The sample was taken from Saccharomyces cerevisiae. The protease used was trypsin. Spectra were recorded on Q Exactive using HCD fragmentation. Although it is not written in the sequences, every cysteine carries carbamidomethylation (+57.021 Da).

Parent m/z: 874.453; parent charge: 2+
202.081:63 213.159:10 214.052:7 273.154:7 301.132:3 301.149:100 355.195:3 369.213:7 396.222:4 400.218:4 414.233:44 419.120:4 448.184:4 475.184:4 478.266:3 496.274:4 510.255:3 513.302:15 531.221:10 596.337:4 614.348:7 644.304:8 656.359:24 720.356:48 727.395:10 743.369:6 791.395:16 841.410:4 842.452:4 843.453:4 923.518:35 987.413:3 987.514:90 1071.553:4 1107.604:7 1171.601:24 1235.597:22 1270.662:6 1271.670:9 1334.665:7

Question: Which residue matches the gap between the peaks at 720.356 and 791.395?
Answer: The peaks are 71.039 apart, matching alanine (A) with residue mass 71.037.

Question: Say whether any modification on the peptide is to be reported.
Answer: Yes. Modification list: oxidation on M7 and oxidation on M13.

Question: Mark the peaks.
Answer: 720.356: y6+; 791.395: y7+; 987.514: y9+; 1235.597: y11+; 1334.665: y12+; 202.081: b2+; 301.149: b3+; 414.233: b4+; 513.302: b5+; 614.348: b6+; 656.359: y6-CH4SO+; 727.395: y7-CH4SO+; 923.518: y9-CH4SO+; 1171.601: y11-CH4SO+; 1270.662: y12-CH4SO+; 396.222: b4-H2O+; 496.274: b5-NH3+; 596.337: b6-H2O+; 743.369: b7-H2O+; 841.410: b8-NH3+; 273.154: a3+; 842.452: precursor-CH4SO++; 213.159: internal-VL; 369.213: internal-VAPT; 475.184: internal-PTM[Oxidation]E

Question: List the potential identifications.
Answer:
  SNVLVTM[Oxidation]PVAPTM[Oxidation]EVK, almost certain

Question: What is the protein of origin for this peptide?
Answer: Nucleoporin POM152 (POM152, P39685), residues 605 to 620.

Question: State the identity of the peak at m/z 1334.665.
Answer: For m/z 1334.665, the assignment is y12+: the last 12 residues (VTMPVAPTMEVK), charge 1+.

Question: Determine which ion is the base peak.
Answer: The peak at m/z 301.149 belongs to b3+, i.e. the first 3 residues (SNV), charge 1+.

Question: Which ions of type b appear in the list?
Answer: b2, b3, b4, b5 and b6.